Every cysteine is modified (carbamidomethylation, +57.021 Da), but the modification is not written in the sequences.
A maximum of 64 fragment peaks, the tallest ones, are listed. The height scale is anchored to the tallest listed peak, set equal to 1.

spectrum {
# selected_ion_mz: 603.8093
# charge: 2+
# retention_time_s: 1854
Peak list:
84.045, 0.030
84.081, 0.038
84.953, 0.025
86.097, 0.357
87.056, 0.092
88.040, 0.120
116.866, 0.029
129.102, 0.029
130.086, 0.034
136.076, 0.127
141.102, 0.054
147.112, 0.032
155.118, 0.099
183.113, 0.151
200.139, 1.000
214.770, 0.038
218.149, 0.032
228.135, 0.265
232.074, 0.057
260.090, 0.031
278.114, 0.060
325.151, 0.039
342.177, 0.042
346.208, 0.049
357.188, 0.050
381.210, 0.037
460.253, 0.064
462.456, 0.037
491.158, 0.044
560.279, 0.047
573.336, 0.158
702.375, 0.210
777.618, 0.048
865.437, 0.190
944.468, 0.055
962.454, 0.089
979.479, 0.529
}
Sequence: NINYELNQAK
Assignment confidence: 99%
PTMs: none
Molecular formula: C52H83N15O18
Calculated monoisotopic mass: 1205.6041 Da
Precursor mass error: -0.0 ppm
Explained intensity: 79%
Backbone bonds with an ion: 8 of 9
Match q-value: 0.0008
Protein match: PiggyBac transposable element-derived protein domain-containing protein (GSPATT00012475001, A0D1N4)
Position in protein: 393-402
Order not fixed by the main ion series: N1-I2
Identified fragments: a2 200.139, y8 979.479, L/I immonium 86.097, b2 228.135, y6 702.375, y7 865.437, y5 573.336, Y immonium 136.076, a1 87.056, y8-NH3 962.454, y4 460.253, NY internal 278.114, y3 346.208, b3 342.177, b3-NH3 325.151, K-NH3 immonium 84.081, y1-NH3 130.086, y2 218.149, y1 147.112, E-H2O immonium 84.045, y1-H2O 129.102

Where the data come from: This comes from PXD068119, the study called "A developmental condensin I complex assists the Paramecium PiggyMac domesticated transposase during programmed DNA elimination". Biological source: Paramecium tetraurelia. The protease used was trypsin. The instrument used was timsTOF Pro 2.